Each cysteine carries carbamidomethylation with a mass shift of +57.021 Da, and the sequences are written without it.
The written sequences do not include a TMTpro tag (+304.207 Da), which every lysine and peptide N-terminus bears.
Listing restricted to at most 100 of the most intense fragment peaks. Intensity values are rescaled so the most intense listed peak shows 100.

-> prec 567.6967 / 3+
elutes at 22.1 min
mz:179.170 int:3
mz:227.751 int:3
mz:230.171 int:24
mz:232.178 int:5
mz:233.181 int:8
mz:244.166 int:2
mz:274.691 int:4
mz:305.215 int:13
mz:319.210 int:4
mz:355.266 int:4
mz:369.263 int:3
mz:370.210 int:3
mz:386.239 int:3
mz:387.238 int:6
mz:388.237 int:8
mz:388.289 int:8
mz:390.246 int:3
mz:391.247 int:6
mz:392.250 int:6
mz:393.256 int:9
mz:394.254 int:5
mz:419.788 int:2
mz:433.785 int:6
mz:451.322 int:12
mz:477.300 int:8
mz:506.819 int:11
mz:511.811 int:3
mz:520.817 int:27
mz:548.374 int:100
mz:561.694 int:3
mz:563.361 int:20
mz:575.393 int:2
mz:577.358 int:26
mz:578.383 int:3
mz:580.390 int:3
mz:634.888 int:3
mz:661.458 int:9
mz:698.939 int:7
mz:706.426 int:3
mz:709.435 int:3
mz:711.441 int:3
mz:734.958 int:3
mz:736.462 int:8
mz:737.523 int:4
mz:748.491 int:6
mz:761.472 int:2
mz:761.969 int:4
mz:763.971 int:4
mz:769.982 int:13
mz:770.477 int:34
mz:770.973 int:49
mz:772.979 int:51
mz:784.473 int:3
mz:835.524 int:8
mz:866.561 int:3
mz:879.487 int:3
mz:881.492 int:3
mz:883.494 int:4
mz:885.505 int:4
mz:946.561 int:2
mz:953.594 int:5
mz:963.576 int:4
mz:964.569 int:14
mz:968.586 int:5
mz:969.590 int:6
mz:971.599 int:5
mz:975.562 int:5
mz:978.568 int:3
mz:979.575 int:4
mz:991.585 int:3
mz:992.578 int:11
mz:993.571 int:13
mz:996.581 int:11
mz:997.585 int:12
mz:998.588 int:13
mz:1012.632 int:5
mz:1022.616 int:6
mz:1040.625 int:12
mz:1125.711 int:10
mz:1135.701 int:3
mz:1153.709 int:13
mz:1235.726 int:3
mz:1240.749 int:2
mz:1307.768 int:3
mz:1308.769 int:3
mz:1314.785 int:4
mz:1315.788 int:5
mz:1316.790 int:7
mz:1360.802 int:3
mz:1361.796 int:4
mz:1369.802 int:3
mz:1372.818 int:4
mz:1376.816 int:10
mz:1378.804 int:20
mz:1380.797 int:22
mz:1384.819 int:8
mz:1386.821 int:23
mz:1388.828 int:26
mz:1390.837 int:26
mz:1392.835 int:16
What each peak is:
  451.322 y1
  548.374 y2
  274.691 y2^2
  661.458 y3
  748.491 y4
  835.524 y5
  964.569 y6
  737.523 b1
  369.263 b1^2
  866.561 b2
  433.785 b2^2
  953.594 b3
  477.300 b3^2
  1040.625 b4
  520.817 b4^2
  1153.709 b5
  577.358 b5^2
  946.561 y6-18
  1022.616 b4-18
  511.811 b4-18^2
  1135.701 b5-18
  1012.632 a4
  1125.711 a5
  561.694 p-18^3
  305.215 cleaved tag
Proposed sequence: KESSLPK
How sure: confident
Could also be: none in contention
Modified residues: only the fixed ones | Calculated mass: 1700.0654 Da | Error: +1.7 ppm | Intensity explained: 32% | Backbone bonds with an ion: 6 of 6 | Source protein: Apoptotic chromatin condensation inducer in the nucleus (ACIN1, Q9UKV3) | Residues: 812-818 | Measured neutral mass: 1700.068 Da | Residues whose order the peaks leave open: none

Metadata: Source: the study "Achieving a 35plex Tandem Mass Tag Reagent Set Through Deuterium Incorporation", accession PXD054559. Sample species: Homo sapiens. Sample details: material: cells. Protease: trypsin. MS2 fragmentation method: HCD.